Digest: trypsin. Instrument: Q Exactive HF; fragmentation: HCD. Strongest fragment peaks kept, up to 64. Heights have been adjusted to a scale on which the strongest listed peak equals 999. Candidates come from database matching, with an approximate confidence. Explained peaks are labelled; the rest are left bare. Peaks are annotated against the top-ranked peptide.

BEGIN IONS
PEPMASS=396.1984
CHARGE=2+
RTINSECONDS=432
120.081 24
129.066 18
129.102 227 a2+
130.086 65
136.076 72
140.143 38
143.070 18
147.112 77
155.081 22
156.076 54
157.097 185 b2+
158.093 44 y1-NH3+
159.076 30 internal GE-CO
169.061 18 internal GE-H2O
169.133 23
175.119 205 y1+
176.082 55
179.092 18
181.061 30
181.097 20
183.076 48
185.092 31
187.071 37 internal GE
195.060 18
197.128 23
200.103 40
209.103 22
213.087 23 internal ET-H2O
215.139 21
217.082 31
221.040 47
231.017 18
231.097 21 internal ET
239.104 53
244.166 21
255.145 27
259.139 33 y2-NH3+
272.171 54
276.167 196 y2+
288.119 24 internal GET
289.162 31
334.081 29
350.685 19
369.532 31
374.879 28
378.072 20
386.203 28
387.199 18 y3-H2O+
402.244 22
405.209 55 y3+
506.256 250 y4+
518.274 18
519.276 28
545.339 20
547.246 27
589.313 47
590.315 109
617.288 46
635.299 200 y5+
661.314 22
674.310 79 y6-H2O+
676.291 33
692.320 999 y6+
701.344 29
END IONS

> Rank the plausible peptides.
VGETETR [99%]

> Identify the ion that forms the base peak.
Identity of m/z 692.320: y6+ - the last 6 residues (GETETR), charge 1+.